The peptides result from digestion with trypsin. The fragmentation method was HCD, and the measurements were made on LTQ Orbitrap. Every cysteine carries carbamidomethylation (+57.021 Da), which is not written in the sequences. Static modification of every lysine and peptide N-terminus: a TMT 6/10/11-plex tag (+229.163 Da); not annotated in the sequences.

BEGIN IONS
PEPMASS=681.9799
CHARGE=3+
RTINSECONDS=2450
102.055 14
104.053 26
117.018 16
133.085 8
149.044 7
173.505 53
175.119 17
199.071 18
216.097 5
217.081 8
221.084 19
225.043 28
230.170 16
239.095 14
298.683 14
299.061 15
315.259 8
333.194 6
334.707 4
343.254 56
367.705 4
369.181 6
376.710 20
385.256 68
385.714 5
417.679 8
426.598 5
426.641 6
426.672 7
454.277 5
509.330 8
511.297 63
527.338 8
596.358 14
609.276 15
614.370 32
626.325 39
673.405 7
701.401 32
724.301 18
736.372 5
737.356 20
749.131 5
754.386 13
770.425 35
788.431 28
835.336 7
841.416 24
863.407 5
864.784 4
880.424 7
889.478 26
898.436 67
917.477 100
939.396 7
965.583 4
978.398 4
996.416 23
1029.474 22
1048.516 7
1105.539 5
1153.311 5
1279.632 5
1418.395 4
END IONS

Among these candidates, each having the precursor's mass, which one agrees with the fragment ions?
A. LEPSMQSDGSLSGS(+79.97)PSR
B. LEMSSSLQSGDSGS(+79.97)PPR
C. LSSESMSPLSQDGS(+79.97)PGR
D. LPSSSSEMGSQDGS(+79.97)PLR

It is D, LPSSSSEMGSQDGS(+79.97)PLR.

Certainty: near certain, 99%
Peaks accounted for:
mz,ion
175.12,y1+
385.26,y3+
609.28,y5+
724.30,y6+
939.40,y8+
996.42,y9+
343.25,b1+
527.34,b3+
614.37,b4+
701.40,b5+
788.43,b6+
917.48,b7+
1048.52,b8+
1105.54,b9+
454.28,y4-H3PO4+
511.30,y5-H3PO4+
626.33,y6-H3PO4+
754.39,y7-H3PO4+
835.34,y7-NH3+
417.68,y7-H2O++
841.42,y8-H3PO4+
898.44,y9-H3PO4+
978.40,y9-H2O+
1029.47,y10-H3PO4+
509.33,b3-H2O+
596.36,b4-H2O+
770.43,b6-H2O+
315.26,a1+
673.41,a5+
889.48,a7+
199.07,int. SE-H2O
216.10,int. SQ
217.08,int. SE
102.06,imm(E)
104.05,imm(M)
230.17,whole tag